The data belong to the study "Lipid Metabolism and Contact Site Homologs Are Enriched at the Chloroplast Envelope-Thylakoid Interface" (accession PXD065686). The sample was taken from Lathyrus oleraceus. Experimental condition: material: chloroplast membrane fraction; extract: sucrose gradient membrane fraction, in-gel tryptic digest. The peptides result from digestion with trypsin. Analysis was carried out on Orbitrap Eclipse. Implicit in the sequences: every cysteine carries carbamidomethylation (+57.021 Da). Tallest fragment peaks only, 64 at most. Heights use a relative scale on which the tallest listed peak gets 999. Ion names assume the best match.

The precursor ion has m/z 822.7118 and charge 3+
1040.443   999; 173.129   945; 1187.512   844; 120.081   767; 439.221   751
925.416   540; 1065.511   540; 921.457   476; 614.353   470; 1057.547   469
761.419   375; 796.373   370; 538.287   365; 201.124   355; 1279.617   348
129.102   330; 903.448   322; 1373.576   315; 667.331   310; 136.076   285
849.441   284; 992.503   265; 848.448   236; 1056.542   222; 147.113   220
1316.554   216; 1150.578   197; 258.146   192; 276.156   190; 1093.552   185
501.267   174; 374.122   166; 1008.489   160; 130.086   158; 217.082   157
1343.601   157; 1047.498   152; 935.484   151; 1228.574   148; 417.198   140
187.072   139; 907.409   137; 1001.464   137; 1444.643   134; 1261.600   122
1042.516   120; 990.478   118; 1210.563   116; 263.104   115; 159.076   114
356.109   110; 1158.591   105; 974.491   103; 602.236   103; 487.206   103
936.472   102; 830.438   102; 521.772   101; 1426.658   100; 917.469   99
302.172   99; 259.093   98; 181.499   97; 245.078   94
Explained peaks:
  147.113 y1 +K
  276.156 y2 +E
  439.221 y3 +Y
  538.287 y4 +V
  667.331 y5 +E
  796.373 y6 +E
  925.416 y7 +E
  1040.443 y8 +D
  1187.512 y9 +F
  1316.554 y10 +E
  1373.576 y11 +G
  501.267 b5
  614.353 b6 +I
  761.419 b7 +F
  848.448 b8 +S
  935.484 b9 +S
  992.503 b10 +G
  1093.552 b11 +T
  1150.578 b12 +G
  1279.617 b13 +E
  129.102 y1-H2O
  130.086 y1-NH3
  258.146 y2-H2O
  907.409 y7-H2O
  830.438 b8-H2O
  917.469 b9-H2O
  974.491 b10-H2O
  1261.600 b13-H2O
  159.076 int GT
  173.129 int TV-CO
  187.072 int GE
  201.124 int TV
  217.082 int DE-CO
  245.078 int DE
  259.093 int EE
  263.104 int FD
  356.109 int DEE-H2O
  374.122 int DEE
  487.206 int EEEV
  120.081 imm. F
  136.076 imm. Y
First choice: KTVGDIFSSGTGEFDEEEVYEK
Estimated probability: 99%
Runners-up: none found
Formula: C108H160N24O42 | Calculated mass: 2465.1122 Da | Explained intensity: 73% | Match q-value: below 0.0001